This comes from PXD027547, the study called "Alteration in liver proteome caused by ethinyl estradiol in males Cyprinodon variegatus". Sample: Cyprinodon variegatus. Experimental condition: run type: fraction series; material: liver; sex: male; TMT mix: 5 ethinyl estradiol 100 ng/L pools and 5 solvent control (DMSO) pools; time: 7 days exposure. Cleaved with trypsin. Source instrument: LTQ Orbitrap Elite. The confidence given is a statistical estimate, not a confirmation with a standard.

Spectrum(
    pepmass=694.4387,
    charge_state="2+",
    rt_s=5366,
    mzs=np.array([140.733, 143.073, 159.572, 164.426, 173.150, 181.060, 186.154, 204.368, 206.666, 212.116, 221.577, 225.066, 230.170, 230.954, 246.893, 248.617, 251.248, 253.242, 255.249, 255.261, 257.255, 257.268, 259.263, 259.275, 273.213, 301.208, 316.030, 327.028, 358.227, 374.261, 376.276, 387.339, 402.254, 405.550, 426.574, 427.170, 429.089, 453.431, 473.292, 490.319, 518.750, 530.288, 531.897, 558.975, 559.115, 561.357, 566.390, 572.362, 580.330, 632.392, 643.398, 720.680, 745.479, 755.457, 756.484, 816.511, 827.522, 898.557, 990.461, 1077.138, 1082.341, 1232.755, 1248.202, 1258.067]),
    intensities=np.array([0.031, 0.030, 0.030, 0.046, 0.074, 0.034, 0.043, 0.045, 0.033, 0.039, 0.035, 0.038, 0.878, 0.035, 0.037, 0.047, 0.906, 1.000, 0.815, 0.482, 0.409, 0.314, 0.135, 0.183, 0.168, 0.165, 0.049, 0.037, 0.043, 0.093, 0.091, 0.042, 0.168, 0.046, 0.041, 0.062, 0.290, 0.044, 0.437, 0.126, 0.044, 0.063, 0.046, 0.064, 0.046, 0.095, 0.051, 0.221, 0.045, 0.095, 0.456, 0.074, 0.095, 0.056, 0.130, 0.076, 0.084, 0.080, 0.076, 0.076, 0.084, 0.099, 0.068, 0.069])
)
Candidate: [TMT6plex]-ATAVALAANK[TMT6plex] (99%)
Formula: C56[13C]8H112N14[15N]2O17
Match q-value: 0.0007
Source protein: Xanthine dehydrogenase/oxidase (A0A3Q2CXN6)
Neutral mass: 1386.863 Da
Termini: one end was not made by the enzyme
Stretches of unproven order: none
What each peak is: cleaved tag = 230.170 | a1 = 273.213 | b1 = 301.208 | a2 = 374.261 | y1 = 376.276 | b2 = 402.254 | b3 = 473.292 | y2 = 490.319 | y3 = 561.357 | b4 = 572.362 | y4 = 632.392 | b5 = 643.398 | y5 = 745.479 | b6 = 756.484 | y6 = 816.511 | b7 = 827.522 | b8 = 898.557